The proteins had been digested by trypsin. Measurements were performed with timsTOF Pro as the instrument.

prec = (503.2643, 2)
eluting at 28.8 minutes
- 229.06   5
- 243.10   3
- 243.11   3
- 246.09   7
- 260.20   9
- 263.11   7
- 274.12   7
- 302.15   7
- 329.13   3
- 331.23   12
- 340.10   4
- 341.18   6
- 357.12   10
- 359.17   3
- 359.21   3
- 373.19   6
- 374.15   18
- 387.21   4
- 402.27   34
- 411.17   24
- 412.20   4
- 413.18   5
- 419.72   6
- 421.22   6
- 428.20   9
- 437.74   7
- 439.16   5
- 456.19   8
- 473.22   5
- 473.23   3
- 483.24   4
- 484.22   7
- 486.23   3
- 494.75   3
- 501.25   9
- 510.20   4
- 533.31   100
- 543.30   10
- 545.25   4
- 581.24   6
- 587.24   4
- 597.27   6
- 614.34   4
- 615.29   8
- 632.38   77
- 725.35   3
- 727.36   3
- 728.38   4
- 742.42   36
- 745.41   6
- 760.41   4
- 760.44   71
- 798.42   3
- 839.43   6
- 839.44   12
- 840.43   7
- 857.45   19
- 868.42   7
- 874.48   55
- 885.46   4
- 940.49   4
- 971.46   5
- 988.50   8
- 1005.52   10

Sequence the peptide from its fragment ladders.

The 2+ precursor ion, m/z 503.2643, has neutral mass 1004.514 Da.

We read the y series from the C-terminus, starting from water plus a proton (19.018):
y2 260.20: +241.18 = perhaps K + L/I (order unknown)
y3 331.23: +71.03 = A
y4 402.27: +71.04 = A
y5 533.31: +131.04 = M
y6 632.38: +99.07 = V
y7 760.44: +128.06 = Q
y8 874.48: +114.04 = N
Mass difference, last y ion to MH+: 131.04 = M

b ladder, starting at 1.007 for a proton, read from the N-terminus:
b2 246.09: +245.08 = perhaps M + N (order unknown)
b3 374.15: +128.06 = Q
b4 473.22: +99.07 = V

These singly charged ions give only part of the sequence: MNQVMAA{241.18}.

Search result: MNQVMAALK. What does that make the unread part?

LK accounts for the 241.18 gap (calc. 241.179).
Peptide mass: 1004.515 Da (calculated).

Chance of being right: 0.99
Fragment annotation: 229.06 b2-NH3 | 243.11 internal-NQ | 246.09 b2 | 260.20 y2 | 274.12 internal-MAA | 302.15 internal-VMA | 331.23 y3 | 357.12 b3-NH3 | 359.17 internal-QVM | 373.19 internal-VMAA | 374.15 b3 | 387.21 internal-MAAL | 402.27 y4 | 437.74 y8++ | 456.19 b4-NH3 | 473.22 b4 | 494.75 parent-NH3++ | 533.31 y5 | 587.24 b5-NH3 | 632.38 y6 | 760.44 y7 | 857.45 y8-NH3 | 874.48 y8 | 1005.52 parent